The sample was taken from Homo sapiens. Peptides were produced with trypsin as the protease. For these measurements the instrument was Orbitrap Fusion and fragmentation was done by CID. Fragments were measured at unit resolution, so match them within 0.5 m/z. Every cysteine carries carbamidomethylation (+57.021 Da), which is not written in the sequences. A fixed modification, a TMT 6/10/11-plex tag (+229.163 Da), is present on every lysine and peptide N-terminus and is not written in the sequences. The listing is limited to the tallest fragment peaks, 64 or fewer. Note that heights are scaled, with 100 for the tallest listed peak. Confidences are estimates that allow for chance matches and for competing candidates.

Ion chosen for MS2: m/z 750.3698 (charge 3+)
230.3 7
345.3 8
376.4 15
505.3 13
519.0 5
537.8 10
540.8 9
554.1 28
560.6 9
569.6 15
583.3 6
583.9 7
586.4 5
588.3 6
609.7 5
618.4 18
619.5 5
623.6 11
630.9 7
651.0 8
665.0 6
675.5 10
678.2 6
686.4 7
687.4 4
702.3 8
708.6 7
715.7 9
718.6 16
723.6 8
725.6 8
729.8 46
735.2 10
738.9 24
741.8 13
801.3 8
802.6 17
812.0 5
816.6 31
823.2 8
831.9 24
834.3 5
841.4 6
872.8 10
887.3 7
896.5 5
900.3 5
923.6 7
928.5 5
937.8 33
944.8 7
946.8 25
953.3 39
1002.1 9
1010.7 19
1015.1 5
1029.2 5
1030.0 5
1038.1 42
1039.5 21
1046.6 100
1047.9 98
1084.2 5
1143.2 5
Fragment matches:
ion	m/z
b1	345.3
y1	376.4
y2	505.3
b8 2+	583.3
b3	588.3
y3 or y8 2+	618.4
b9 2+	665.0
y9 2+	675.5
b4	702.3
b5	801.3
b12 2+	816.6
y12 2+	831.9
b13 2+	872.8
b6	900.3
b14-H2O 2+	928.5
b14 2+	937.8
y14 2+	953.3
Leading candidate: DNENVVNEYSSELEK and a sodium ion in place of a proton (+21.982 Da), position not fixed by the fragments
Match probability: 0.90
From protein: Fibrinogen beta chain (FGB, P02675)
Protein positions: 164-178
Precursor neutral mass: 2248.088 Da